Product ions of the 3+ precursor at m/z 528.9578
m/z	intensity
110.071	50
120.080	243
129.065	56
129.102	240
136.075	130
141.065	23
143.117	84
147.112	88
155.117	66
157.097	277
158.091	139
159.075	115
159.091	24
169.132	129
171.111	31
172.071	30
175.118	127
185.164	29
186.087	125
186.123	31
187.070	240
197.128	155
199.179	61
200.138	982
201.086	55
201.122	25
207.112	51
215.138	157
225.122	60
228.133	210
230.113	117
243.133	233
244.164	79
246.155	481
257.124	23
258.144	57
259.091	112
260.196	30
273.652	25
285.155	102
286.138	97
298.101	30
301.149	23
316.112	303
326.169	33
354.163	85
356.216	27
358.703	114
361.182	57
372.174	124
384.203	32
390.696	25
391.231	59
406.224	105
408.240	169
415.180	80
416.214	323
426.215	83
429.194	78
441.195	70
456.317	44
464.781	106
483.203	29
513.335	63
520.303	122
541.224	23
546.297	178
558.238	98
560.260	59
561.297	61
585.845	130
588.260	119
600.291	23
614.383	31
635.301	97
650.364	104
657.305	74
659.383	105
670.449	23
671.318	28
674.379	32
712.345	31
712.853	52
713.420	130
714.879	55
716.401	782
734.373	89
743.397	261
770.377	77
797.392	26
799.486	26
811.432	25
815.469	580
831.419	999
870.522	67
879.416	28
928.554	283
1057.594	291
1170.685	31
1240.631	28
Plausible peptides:
1) VGEEIEIVGIK(cam)DAR | very likely
PTMs: carbamidomethylation on K11 | Formula: C68H117N19O24 | Theoretical neutral mass: 1583.8519 Da | Error: -0.2 ppm | Explained intensity: 44% | Bond coverage: 13 of 13 | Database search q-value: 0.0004 | Observed mass: 1583.852 Da
Ions assigned: a2 (129.102); b2 (157.097); y1-NH3 (158.091); y1 (175.118); y2 (246.155); a3 (258.144); y4^2 (273.652); b3 (286.138); internal GEE-H2O (298.101); internal GEE (316.112); internal EEI-H2O (354.163); internal IEI (356.216); y6^2 (358.703); y3 (361.182); internal EEI (372.174); y7^2 (408.240); b4 (415.180); internal GEEI (429.194); y8^2 (464.781); y4 (546.297); y10^2 (585.845); y11^2 (650.364); b6 (657.305); y5 (659.383); y12^2 (714.879); y6 (716.401); y13^2 (743.397); y7 (815.469); y8 (928.554); y9 (1057.594); y10 (1170.685)

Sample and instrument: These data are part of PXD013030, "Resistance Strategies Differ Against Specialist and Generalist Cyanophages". Sample conditions: organism: Synechococcus; treatment: cyanophage infection. Cleaved with trypsin. Instrument: Q Exactive, HCD.